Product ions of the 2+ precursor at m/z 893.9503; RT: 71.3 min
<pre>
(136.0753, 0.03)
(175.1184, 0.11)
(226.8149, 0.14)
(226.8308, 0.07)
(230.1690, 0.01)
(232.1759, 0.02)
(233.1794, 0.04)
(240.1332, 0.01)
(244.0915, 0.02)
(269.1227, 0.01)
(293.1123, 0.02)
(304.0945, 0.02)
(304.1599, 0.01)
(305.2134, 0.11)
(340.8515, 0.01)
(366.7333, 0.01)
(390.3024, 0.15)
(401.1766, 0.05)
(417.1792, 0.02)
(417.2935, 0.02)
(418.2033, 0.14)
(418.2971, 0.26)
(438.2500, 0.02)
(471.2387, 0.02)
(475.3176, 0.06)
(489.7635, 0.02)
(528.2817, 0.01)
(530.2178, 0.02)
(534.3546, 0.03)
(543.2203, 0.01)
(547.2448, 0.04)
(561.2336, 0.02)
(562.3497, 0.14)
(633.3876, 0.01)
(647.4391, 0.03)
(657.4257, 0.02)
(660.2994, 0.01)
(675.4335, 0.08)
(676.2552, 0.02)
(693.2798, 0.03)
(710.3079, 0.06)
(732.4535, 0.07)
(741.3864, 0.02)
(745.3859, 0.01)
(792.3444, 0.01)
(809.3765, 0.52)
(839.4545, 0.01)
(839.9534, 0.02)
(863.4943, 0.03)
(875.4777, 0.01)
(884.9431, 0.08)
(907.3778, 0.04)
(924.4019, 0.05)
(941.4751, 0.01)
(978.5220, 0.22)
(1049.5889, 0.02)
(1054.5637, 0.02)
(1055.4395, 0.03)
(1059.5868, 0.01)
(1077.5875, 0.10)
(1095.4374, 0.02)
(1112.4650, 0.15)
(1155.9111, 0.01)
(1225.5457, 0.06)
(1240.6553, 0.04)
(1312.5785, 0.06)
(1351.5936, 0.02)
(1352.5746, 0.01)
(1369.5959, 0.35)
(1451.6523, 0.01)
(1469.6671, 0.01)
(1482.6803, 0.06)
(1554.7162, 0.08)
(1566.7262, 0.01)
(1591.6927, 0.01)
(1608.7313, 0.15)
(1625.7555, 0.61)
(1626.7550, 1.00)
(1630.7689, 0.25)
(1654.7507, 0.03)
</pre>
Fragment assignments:
175.1184 → y1 +R
304.1599 → y2 +E
418.2033 → y3 +N
547.2448 → y4 +E
710.3079 → y5 +Y
809.3765 → y6 +V
924.4019 → y7 +D
1055.4395 → y8 +M
1112.4650 → y9 +G
1225.5457 → y10 +L
1312.5785 → y11 +S
1369.5959 → y12 +G
418.2971 → b1 +[TMTpro]-I
475.3176 → b2 +G
562.3497 → b3 +S
675.4335 → b4 +L
732.4535 → b5 +G
863.4943 → b6 +M
978.5220 → b7 +D
1077.5875 → b8 +V
1240.6553 → b9 +Y
401.1766 → y3-NH3
530.2178 → y4-NH3
693.2798 → y5-NH3
792.3444 → y6-NH3
907.3778 → y7-NH3
1095.4374 → y9-NH3
1351.5936 → y12-H2O
1352.5746 → y12-NH3
657.4257 → b4-H2O
1059.5868 → b8-H2O
390.3024 → a1
534.3546 → a3
647.4391 → a4
1049.5889 → a8
884.9431 → p-H2O^2
244.0915 → int(EN)
293.1123 → int(YE)
304.0945 → int(GMD)
417.1792 → int(LGMD)
136.0753 → immonium Y
305.2134 → cleaved tag
First choice: [TMTpro]-IGSLGMDVYENER
Probability correct: 99%
Other candidates: nothing close
Chemical formula: C70[13C]7H124N18[15N]2O26S | Calculated monoisotopic mass: 1785.8892 Da | Precursor mass error: -1.8 ppm | Share of listed intensity explained: 54% | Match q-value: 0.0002 | Order taken from the database: none

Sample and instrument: Proteins were digested with trypsin. The spectra were recorded on Orbitrap Fusion Lumos.